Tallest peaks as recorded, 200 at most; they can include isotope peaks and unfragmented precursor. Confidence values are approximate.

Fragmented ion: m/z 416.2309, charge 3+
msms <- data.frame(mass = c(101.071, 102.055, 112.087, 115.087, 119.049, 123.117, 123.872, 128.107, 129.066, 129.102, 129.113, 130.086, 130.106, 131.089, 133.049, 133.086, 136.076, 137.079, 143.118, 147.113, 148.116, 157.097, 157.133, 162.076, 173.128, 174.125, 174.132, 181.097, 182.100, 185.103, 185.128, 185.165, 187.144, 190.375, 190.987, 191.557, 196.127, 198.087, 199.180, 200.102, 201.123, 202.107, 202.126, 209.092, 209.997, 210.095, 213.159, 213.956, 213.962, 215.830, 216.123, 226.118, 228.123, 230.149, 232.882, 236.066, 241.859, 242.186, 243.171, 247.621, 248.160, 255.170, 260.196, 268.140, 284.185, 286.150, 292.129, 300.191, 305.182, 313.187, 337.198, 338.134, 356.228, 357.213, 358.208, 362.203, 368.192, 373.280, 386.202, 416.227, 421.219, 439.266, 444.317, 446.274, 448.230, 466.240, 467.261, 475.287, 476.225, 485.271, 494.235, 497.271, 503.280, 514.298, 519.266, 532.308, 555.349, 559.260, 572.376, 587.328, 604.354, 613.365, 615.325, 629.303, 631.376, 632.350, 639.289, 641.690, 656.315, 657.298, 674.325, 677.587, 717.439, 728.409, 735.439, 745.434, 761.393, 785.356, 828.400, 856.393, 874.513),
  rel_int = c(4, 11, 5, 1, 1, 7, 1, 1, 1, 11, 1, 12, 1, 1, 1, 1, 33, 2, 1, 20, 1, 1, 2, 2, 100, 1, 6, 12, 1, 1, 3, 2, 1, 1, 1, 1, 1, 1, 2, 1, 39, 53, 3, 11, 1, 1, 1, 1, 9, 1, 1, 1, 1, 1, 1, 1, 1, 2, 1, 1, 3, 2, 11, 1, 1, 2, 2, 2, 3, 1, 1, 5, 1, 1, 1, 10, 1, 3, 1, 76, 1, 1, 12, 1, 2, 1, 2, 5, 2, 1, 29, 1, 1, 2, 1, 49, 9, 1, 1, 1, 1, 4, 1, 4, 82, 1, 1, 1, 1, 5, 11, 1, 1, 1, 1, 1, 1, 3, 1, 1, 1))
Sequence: EPERYQALIK (confidence 99%)
Modifications: none
Elemental formula: C56H91N15O17
Theoretical neutral mass: 1245.6717 Da
Mass error: -0.7 ppm
Share of listed intensity explained: 29%
Protein match: Small ribosomal subunit protein uS15 (rpsO, P72866)
Location: 74-83
Species: Synechocystis sp.
Neutral mass: 1245.671 Da
Order not fixed by the main ion series: E1-E3
Identified fragments: 147.113 is y1, 260.196 is y2, 373.280 is y3, 187.144 is y3(2+), 444.317 is y4, 572.376 is y5, 735.439 is y6, 446.274 is y7(2+), 129.102 is y1-H2O, 130.086 is y1-NH3, 242.186 is y2-H2O, 243.171 is y2-NH3, 555.349 is y5-NH3, 874.513 is y7-NH3, 209.092 is b2-H2O, 338.134 is b3-H2O, 494.235 is b4-H2O, 247.621 is b4-H2O(2+), 657.298 is b5-H2O, 785.356 is b6-H2O, 856.393 is b7-H2O, 102.055 is a1, 313.187 is int. QAL, 448.230 is int. RYQ, 519.266 is int. RYQA, 674.325 is int. PERYQ, 101.071 is imm(Q), 112.087 is imm(R-NH3), 129.113 is imm(R), 136.076 is imm(Y), 130.106 is y1-H2O iso1, 131.089 is y1-NH3 iso1, 137.079 is imm(Y) iso1, 148.116 is y1 iso1, 210.095 is b2-H2O iso1

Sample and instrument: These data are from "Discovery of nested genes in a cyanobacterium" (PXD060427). Sample from Synechocystis sp. PCC 6803. Conditions of this sample: strain: PCC 6803 wild type; material: cells; genotype: wild type carrying rhamnose-inducible FLAG-tagged protein plasmid; medium: CD medium, high-density cultivation; time: 24 h after rhamnose induction; extract: anti-FLAG co-immunoprecipitation eluate. Protease: trypsin. Acquisition instrument: Q Exactive HF. These are deconvoluted peaks, so an ion of higher charge, the precursor included, can appear at its 1+ m/z.